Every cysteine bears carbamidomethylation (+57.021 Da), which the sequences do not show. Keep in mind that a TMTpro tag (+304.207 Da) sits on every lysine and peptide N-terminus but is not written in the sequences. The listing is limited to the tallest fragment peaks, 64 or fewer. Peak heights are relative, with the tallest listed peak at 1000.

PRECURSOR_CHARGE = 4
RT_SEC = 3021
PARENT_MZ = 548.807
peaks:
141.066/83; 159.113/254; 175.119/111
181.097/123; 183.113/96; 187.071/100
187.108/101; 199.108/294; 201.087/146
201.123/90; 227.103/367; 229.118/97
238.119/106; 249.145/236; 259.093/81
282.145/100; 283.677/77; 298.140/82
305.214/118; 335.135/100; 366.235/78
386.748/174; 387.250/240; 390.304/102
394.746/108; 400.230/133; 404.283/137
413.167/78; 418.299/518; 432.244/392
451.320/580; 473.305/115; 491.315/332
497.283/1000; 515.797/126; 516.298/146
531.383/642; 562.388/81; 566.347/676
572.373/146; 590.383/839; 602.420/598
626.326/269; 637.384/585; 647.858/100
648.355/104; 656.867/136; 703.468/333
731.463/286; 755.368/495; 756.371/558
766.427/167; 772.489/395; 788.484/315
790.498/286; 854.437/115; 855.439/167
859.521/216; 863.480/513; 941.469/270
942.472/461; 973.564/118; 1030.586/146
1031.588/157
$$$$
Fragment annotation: {"y2": 566.35, "b2": 531.38, "b3": 602.42, "y3": 637.38, "y1": 451.32, "b1": 418.30, "y5": 863.48, "y5 2+": 432.24, "b5": 788.48, "b4": 731.46, "b6": 859.52, "y4": 766.43, "b8 isotope": 1031.59, "b8": 1030.59, "whole tag": 305.21, "b7": 973.56, "a1": 390.30, "internal PEA": 298.14, "internal PEAD": 413.17, "y2 2+": 283.68}
Sequence: IIAEGANGPTTPEADK
ID confidence: confident, 99%
Bond coverage: 13 of 15
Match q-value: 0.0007
Source protein: Glutamate dehydrogenase 1, mitochondrial (Glud1, P26443)
Protein positions: 400-415
Observed mass: 2191.199 Da
Probably mixed in: VSVISVEEPPQR, 3+, precursor 548.65. Ions: y1 175.12, y3 400.23, b2 491.32, y4 497.28, b3 590.38, y5 626.33, b4 703.47, y6 755.37, b5 790.50, y7 854.44, y8 941.47

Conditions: Sample: Mus musculus. Conditions of this sample: extract: streptavidin-enriched biotinylated proteins; fraction: fraction 4. The sample was digested using trypsin. The data were collected using HCD fragmentation.